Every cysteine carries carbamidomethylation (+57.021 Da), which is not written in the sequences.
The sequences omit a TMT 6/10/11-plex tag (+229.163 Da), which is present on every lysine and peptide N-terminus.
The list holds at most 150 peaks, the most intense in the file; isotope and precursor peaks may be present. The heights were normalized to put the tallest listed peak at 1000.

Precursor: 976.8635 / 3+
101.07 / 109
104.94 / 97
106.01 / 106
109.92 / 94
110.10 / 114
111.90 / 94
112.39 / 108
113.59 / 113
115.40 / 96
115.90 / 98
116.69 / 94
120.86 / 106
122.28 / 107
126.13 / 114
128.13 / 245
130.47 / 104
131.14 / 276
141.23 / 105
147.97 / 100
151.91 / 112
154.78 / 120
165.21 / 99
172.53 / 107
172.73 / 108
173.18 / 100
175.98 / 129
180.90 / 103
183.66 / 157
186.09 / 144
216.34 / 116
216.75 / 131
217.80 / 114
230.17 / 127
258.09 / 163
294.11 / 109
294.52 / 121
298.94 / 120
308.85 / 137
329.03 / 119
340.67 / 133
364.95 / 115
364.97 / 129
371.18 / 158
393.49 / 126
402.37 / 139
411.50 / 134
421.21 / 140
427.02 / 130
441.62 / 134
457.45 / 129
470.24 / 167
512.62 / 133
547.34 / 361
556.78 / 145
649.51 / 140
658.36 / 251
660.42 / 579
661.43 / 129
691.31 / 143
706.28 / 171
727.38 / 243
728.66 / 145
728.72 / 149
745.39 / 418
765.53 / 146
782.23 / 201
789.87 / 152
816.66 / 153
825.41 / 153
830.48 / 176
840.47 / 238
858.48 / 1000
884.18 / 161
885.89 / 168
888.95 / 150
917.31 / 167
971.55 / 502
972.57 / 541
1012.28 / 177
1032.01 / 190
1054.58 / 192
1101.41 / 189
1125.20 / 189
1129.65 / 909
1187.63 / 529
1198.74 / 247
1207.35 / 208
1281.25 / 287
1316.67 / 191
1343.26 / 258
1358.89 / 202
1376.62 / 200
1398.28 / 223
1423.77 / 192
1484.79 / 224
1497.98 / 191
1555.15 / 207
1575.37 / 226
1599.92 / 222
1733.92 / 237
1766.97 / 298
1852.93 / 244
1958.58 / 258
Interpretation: AELDSLLTDEQVANAPCLVLGNK
How sure: 90%
PTMs: only the fixed ones
Chemical formula: C121[13C]8H216N30[15N]2O42S
Theoretical neutral mass: 2927.5680 Da
Backbone bonds with an ion: 9 of 22
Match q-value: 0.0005
Precursor neutral mass: 2927.569 Da
Explained peaks: 101.07 Imm-Q, 126.13 reporter ion, 128.13 reporter ion, 131.14 reporter ion, 230.17 cleaved tag, 371.18 internal-PCL, 470.24 internal-PCLV, 547.34 y3+, 658.36 b4+, 660.42 y4+, 661.43 y4+ isotope, 727.38 b5-H2O+, 745.39 b5+, 830.48 a6+, 840.47 b6-H2O+, 858.48 b6+, 971.55 b7+, 1129.65 y8+, 1187.63 b9+, 1316.67 b10+

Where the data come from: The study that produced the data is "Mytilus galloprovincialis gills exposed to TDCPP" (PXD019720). The biological source of the sample is Mytilus galloprovincialis. Sample conditions: run type: fraction series; material: gills; mixed conditions: control, solvent control (acetone) and TDCPP 10 µg/L at 7 and 28 days; extract: high pH reversed-phase peptide fraction; fraction: fraction 5. The digest was prepared with trypsin. Instrument: LTQ Orbitrap Elite.